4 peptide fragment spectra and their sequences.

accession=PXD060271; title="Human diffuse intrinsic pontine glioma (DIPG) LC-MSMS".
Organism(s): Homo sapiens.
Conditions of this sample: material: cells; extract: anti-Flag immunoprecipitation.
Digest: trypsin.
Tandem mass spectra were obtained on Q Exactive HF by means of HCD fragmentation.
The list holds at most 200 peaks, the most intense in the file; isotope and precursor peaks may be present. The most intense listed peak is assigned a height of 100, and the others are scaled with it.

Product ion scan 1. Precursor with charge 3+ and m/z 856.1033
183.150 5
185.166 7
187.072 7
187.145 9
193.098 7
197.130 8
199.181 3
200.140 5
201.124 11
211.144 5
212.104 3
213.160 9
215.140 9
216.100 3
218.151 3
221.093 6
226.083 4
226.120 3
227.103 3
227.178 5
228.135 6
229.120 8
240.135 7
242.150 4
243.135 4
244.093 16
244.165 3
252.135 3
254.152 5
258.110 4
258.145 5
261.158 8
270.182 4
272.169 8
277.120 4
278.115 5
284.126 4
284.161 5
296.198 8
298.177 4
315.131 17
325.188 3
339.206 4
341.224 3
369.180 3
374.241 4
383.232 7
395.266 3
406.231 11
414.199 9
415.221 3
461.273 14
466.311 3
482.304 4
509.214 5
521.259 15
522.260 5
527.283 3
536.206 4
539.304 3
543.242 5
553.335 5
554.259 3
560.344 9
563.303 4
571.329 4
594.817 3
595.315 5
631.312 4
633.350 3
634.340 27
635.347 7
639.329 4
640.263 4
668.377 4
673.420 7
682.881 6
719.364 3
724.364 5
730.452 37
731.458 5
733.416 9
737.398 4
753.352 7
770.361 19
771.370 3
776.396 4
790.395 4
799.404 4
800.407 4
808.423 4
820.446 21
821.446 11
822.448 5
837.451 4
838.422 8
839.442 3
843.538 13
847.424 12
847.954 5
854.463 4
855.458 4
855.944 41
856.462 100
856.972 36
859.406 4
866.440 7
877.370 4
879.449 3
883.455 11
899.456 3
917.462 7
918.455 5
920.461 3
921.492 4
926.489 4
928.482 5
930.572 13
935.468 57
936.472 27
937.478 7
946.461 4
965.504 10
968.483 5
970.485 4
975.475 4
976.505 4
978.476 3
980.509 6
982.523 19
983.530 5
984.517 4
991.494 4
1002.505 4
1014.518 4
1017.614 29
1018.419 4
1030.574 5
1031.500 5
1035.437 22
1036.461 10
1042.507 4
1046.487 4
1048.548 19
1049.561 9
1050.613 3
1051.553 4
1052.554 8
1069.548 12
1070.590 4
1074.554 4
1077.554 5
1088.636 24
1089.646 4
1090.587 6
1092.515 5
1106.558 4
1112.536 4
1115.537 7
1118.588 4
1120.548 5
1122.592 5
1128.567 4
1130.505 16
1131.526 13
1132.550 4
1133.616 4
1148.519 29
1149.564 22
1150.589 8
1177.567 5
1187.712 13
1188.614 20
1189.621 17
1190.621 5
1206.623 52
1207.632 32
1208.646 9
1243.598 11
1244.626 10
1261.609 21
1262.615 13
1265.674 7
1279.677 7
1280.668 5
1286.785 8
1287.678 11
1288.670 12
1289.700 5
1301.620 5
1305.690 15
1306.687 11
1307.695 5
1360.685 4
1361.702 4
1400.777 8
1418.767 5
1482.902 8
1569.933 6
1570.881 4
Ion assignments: 935.468 [y9], 1206.623 [y12], 1207.632 [y12 13C], 1148.519 [b13], 634.340 [y6], 936.472 [y9 13C], 1035.437 [b12], 820.446 [y8], 1261.609 [b14], 1188.614 [y12-H2O], 1048.548 [y10], 1189.621 [y12-H2O 13C], 1130.505 [b13-H2O], 244.093 [int(EGG)], 521.259 [y5], 1305.690 [y13], 1262.615 [b14 13C], 1288.670 [y13-NH3], 1287.678 [y13-H2O], 821.446 [y8 13C], 406.231 [y4], 1306.687 [y13 13C], 1243.598 [b14-H2O], 201.124 [y2-NH3], 733.416 [y7], 1400.777 [y14-H2O], 240.135 [int(VGT-H2O)], 635.347 [y6 13C], 937.478 [y9 13C2], 917.462 [y9-H2O], 193.098 [a2], 228.135 [int(GGL)], 221.093 [b2], 1190.621 [y12-H2O 13C2], 822.448 [y8 13C2], 1307.695 [y13 13C2], 258.145 [int(VGT)], 200.140 [y2-H2O], 522.260 [y5 13C], 1418.767 [y14], 595.315 [y12-H2O 2+ 13C], 278.115 [b3], 877.370 [b10], 1360.685 [b15], 270.182 [int(LVG)], 1570.881 [y16-H2O], 226.083 [int(EGG-H2O)], 536.206 [b5], 594.817 [y12-H2O 2+], 218.151 [y2], 415.221 [int(LDSV)]
Interpretation: GYGEEGGGGLTGLLVGTLDSVLDSTAK
Probability correct: 0.99

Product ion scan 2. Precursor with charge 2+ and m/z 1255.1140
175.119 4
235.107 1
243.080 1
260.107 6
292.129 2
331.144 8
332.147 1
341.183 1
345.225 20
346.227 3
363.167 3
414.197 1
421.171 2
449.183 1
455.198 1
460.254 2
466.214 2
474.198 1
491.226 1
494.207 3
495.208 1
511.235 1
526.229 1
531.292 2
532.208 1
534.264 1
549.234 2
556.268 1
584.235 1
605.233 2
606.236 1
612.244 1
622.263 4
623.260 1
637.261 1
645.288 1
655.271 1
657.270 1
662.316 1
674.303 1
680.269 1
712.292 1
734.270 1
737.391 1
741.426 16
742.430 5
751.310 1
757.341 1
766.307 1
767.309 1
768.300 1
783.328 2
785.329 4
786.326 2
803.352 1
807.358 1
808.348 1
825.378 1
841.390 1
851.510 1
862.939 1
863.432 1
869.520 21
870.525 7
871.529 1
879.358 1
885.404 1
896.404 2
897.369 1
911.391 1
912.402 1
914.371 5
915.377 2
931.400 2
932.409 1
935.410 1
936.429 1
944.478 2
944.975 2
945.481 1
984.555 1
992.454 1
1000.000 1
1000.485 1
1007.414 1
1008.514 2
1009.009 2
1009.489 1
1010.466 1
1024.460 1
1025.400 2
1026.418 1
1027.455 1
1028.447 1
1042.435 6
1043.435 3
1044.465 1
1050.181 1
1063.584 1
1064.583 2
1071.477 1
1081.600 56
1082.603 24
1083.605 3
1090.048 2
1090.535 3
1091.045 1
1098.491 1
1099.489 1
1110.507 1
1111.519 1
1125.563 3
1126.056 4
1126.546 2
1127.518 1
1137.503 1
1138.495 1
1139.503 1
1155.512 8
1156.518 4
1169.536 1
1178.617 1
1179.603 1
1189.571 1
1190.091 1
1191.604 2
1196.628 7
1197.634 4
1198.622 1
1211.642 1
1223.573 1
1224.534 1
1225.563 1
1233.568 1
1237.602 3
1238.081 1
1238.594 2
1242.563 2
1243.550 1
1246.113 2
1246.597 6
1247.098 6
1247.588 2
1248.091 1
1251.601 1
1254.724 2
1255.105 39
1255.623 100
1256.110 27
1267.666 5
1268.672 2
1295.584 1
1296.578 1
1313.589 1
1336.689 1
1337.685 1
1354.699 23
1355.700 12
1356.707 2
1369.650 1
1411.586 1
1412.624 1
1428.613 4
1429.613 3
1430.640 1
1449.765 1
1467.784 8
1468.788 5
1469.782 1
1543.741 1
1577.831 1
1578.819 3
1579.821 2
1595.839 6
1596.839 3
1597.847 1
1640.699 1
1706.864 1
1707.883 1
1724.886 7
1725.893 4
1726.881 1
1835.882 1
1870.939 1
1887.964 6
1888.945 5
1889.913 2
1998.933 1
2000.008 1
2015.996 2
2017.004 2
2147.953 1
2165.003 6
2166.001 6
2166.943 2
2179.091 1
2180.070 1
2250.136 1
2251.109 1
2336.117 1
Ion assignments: 1081.600 [y10], 1255.105 [precursor 2+], 1082.603 [y10 13C], 1354.699 [y13], 869.520 [y8], 345.225 [y3], 741.426 [y7], 1355.700 [y13 13C], 331.144 [b3], 1155.512 [b9], 1467.784 [y14], 1196.628 [y11], 870.525 [y8 13C], 1724.886 [y16], 1887.964 [y17], 1042.435 [b8], 260.107 [b2], 2166.001 [b19 13C], 1246.597 [precursor-NH3 2+], 1247.098 [precursor-NH3 2+ 13C], 1595.839 [y15], 2165.003 [b19], 1267.666 [y12], 1468.788 [y14 13C], 914.371 [b7], 742.430 [y7 13C], 785.329 [b6], 1428.613 [b12], 622.263 [b5], 1725.893 [y16 13C], 175.119 [y1], 1126.056 [y20 2+ 13C], 1197.634 [y11 13C], 1156.518 [b9 13C], 1596.839 [y15 13C], 1083.605 [y10 13C2], 494.207 [b4], 363.167 [int(QAY)], 1125.563 [y20 2+], 1429.613 [b12 13C], 1578.819 [y15-NH3], 1043.435 [b8 13C], 346.227 [y3 13C], 1268.672 [y12 13C], 421.171 [int(QYE)], 1246.113 [precursor-H2O 2+], 1090.048 [y19 2+], 605.233 [b5-NH3], 944.478 [y17 2+], 292.129 [int(YQ)], 466.214 [a4], 531.292 [y5], 2015.996 [y18], 1356.707 [y13 13C2], 2017.004 [y18 13C], 1008.514 [y18 2+], 1009.009 [y18 2+ 13C], 944.975 [y17 2+ 13C], 915.377 [b7 13C], 460.254 [y4], 1064.583 [y10-NH3], 1242.563 [b10], 1579.821 [y15-NH3 13C], 1025.400 [b8-NH3], 549.234 [int(QYEQ)], 1411.586 [b12-NH3], 1138.495 [b9-NH3], 1706.864 [y16-H2O], 768.300 [b6-NH3], 526.229 [int(AYQY)], 1336.689 [y13-H2O], 491.226 [int(QAYQ)], 1063.584 [y10-H2O], 1597.847 [y15 13C2], 1137.503 [b9-H2O], 1469.782 [y14 13C2], 1000.000 [y18-NH3 2+], 1295.584 [b11-H2O], 332.147 [b3 13C], 1189.571 [y21 2+], 1127.518 [a9], 1337.685 [y13-H2O 13C], 1179.603 [y11-NH3], 2250.136 [y20], 1178.617 [y11-H2O], 1577.831 [y15-H2O], 1449.765 [y14-H2O], 1224.534 [b10-H2O], 1296.578 [b11-H2O 13C], 1313.589 [b11], 757.341 [a6], 584.235 [int(YQYE)], 1870.939 [y17-NH3], 495.208 [b4 13C], 984.555 [y9], 2179.091 [y19], 1640.699 [b14], 851.510 [y8-H2O], 862.939 [y16 2+], 1139.503 [b9-NH3 13C], 2147.953 [b19-NH3], 945.481 [y17 2+ 13C2], 235.107 [int(AY)], 243.080 [b2-NH3], 871.529 [y8 13C2], 341.183 [int(PDK)], 606.236 [b5-NH3 13C]
Interpretation: MQAYQYEQISADPDKPLADGIR
Probability correct: 0.99

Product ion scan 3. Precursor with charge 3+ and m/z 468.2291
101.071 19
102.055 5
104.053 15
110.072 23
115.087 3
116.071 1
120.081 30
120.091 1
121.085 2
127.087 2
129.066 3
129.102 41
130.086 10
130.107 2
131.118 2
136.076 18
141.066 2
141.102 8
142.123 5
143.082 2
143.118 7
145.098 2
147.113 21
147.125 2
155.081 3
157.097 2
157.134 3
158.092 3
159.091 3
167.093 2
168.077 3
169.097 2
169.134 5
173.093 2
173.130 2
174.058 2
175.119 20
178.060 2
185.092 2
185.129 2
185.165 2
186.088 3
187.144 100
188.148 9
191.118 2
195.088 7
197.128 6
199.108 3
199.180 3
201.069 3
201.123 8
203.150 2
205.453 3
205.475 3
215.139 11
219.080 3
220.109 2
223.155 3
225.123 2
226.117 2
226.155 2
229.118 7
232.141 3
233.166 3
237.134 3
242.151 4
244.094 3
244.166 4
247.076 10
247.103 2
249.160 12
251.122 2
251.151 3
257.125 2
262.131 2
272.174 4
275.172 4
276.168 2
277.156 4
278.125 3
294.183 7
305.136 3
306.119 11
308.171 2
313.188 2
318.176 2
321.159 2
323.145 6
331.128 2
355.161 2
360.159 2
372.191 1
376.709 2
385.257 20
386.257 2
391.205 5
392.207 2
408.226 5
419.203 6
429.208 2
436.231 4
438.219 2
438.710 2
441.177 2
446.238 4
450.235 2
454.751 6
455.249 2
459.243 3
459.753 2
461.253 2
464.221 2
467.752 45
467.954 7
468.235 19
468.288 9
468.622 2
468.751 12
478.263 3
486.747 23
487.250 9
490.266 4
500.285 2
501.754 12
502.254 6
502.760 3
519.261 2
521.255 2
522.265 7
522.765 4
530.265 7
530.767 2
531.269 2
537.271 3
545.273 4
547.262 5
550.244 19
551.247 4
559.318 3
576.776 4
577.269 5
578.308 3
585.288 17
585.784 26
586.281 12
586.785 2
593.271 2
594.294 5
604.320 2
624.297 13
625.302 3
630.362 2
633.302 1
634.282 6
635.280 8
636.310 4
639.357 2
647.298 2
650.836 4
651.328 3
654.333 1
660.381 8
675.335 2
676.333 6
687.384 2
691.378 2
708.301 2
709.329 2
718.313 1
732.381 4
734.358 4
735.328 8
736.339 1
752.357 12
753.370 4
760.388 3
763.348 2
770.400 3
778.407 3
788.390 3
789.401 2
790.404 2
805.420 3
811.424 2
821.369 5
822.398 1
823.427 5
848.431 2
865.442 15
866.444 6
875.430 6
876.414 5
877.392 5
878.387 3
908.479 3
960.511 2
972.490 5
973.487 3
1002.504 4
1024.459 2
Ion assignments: 129.102 [y1-H2O], 486.747 [y9 2+], 147.113 [y1], 104.053 [imm. M], 130.086 [y1-NH3], 247.076 [b2], 487.250 [y9 2+ 13C], 522.265 [y10 2+], 875.430 [y8], 972.490 [y9], 244.166 [y2], 522.765 [y10 2+ 13C], 636.310 [y12 2+], 490.266 [y10-CH4SO 2+], 545.273 [y5], 219.080 [a2], 788.390 [y7], 973.487 [y9 13C], 908.479 [y9-CH4SO], 770.400 [y7-H2O], 438.219 [y8 2+], 360.159 [b3], 429.208 [y8-H2O 2+], 604.320 [y12-CH4SO 2+], 226.155 [y2-H2O], 130.107 [y1-H2O 13C], 372.191 [b7 2+]
Interpretation: MDLAPSKDM[Oxidation]GPPK
Probability correct: 0.90

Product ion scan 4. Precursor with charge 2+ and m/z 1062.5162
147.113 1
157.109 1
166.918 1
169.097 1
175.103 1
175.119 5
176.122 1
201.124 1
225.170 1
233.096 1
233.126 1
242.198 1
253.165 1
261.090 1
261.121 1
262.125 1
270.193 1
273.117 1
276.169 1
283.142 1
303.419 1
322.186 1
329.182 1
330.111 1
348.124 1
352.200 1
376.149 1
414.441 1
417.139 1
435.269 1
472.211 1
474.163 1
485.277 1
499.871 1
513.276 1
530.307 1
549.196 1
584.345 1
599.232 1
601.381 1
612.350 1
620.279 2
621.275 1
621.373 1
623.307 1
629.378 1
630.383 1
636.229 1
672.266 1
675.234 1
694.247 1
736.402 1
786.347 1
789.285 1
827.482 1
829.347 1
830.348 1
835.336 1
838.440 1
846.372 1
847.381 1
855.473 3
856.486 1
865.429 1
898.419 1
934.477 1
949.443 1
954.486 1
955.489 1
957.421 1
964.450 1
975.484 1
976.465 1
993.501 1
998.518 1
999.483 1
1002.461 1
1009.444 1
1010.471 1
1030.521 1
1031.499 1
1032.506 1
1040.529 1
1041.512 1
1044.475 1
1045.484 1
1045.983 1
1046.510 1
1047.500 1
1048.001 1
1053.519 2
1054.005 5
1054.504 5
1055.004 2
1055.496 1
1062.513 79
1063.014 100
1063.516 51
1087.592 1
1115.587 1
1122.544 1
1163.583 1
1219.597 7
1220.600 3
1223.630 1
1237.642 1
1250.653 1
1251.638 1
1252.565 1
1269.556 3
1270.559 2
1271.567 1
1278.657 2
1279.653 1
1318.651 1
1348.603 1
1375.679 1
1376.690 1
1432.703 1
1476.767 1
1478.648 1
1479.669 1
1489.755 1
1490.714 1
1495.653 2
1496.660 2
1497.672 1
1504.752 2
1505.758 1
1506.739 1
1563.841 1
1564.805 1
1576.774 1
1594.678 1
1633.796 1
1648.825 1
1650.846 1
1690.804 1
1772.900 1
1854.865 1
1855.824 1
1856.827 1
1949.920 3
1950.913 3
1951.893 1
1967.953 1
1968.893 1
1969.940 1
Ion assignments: 1063.014 [precursor 2+ 13C], 1062.513 [precursor 2+], 1063.516 [precursor 2+ 13C2], 1054.005 [precursor-NH3 2+], 1054.504 [precursor-NH3 2+ 13C], 175.119 [y1], 1950.913 [y16-NH3], 1269.556 [y10], 855.473 [b7], 1949.920 [b16], 1495.653 [y12], 620.279 [y5], 1055.004 [precursor-NH3 2+ 13C2], 1270.559 [y10 13C], 1278.657 [b10], 1053.519 [precursor-H2O 2+], 1496.660 [y12 13C], 1504.752 [b12], 1854.865 [y15], 1505.758 [b12 13C], 629.378 [b5], 270.193 [b2], 1967.953 [y16], 1279.653 [b10 13C], 157.109 [y1-H2O], 846.372 [y7], 829.347 [y7-NH3], 1250.653 [a10], 1497.672 [y12 13C2], 1115.587 [b9], 1009.444 [y8], 601.381 [a5], 612.350 [b5-NH3], 530.307 [b4], 261.121 [int(PY)], 1271.567 [y10 13C2], 242.198 [a2], 1087.592 [a9], 1478.648 [y12-NH3], 1648.825 [b14], 176.122 [y1 13C], 847.381 [y7 13C], 630.383 [b5 13C], 827.482 [a7], 1055.496 [precursor-NH3 2+ 13C3], 513.276 [b4-NH3], 830.348 [y7-NH3 13C], 838.440 [b7-NH3], 253.165 [b2-NH3], 273.117 [y2-NH3], 672.266 [int(PESGWD)]
Interpretation: RLPYVPEPYYPESGWDR
Probability correct: 0.99